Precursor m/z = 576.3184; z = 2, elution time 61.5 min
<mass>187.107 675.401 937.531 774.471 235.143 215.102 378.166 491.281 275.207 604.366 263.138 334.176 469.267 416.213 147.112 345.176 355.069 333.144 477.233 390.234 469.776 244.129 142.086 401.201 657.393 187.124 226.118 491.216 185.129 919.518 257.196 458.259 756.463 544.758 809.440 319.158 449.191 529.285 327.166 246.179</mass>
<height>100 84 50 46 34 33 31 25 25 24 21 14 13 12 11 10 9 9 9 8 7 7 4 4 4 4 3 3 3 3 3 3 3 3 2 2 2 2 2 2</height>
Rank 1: DVYVAITDKK
Certainty: 0.99
Modified residues: none | Bonds covered: 8 of 9 | Protein's organism: Bdellovibrio bacteriovorus
Peak assignments: 147.112 is y1, 275.207 is y2, 390.234 is y3, 491.281 is y4, 604.366 is y5, 675.401 is y6, 774.471 is y7, 937.531 is y8, 469.267 is y8 2+, 215.102 is b2, 378.166 is b3, 477.233 is b4, 257.196 is y2-H2O, 657.393 is y6-H2O, 756.463 is y7-H2O, 919.518 is y8-H2O, 187.107 is a2, 185.129 is AI internal, 235.143 is VY-CO internal, 244.129 is DK internal, 263.138 is VY internal, 327.166 is TDK-H2O internal, 334.176 is YVA internal, 345.176 is TDK internal, 401.201 is AITD internal, 458.259 is ITDK internal

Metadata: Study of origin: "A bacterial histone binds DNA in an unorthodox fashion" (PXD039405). Conditions of this sample: organism: Bdellovibrio bacteriovorus; material: cells; extract: whole cell extract; method: Q Exactive, HCD, 120 min gradient. Digestion was done with trypsin. The peptide ions were fragmented by HCD.